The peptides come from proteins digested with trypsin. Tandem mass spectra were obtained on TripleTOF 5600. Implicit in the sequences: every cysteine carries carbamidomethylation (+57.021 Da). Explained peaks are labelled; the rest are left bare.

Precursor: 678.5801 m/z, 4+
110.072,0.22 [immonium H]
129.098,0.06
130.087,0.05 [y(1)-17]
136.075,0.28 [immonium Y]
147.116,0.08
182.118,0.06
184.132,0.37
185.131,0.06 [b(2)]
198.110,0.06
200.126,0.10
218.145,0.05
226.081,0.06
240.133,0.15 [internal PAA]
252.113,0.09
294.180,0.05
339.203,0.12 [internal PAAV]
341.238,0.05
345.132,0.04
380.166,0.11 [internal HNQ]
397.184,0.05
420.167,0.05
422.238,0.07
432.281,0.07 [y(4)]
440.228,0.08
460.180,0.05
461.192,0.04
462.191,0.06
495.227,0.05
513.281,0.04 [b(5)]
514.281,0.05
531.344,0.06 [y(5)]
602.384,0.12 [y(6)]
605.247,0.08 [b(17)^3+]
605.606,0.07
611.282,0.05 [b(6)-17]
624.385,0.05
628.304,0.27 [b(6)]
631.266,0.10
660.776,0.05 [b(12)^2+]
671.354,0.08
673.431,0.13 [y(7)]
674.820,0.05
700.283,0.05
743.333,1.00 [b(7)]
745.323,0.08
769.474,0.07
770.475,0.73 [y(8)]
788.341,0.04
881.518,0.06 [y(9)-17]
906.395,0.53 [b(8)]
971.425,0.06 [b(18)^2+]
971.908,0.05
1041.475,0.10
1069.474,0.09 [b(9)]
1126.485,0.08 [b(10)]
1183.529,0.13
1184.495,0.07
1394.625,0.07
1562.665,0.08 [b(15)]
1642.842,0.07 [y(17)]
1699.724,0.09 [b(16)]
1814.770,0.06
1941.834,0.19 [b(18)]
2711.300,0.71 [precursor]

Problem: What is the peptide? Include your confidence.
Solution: {"AIRGDDDYYGGHGQGHNQPAAVTLAK": "99%"}

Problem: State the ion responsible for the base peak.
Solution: The annotation at m/z 743.333 is b(7), which stands for the first 7 residues (AIRGDDD), charge 1+.